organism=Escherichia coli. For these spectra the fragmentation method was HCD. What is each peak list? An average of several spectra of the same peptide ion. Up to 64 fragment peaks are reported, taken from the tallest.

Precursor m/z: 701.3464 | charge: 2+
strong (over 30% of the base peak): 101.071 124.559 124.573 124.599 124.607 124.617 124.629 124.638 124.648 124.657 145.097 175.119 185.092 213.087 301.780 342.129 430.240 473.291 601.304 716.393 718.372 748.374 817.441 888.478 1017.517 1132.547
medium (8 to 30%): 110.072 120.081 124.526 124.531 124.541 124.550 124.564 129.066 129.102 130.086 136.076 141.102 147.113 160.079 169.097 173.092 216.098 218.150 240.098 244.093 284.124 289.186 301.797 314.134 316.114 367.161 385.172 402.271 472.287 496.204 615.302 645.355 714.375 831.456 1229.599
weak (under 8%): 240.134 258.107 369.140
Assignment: TAPDEATAQDLAAK
Probability: 99%
PTMs: none; Chemical formula: C58H96N16O24; Matched intensity: 33%; Source protein: Divalent-cation tolerance protein CutA (cutA, P69488); Residues: 17-30
Fragment matches: {"101.07": "immonium Q", "129.10": "y1-H2O", "130.09": "y1-NH3", "145.10": "a2", "147.11": "y1", "173.09": "b2", "218.15": "y2", "284.12": "internal-APD", "289.19": "y3", "316.11": "internal-DEA", "342.13": "internal-PDE", "367.16": "b4-H2O", "385.17": "b4", "402.27": "y4", "496.20": "b5-H2O", "615.30": "y12²⁺", "645.36": "y6", "716.39": "y7", "817.44": "y8", "888.48": "y9", "1017.52": "y10", "1132.55": "y11", "1229.60": "y12"}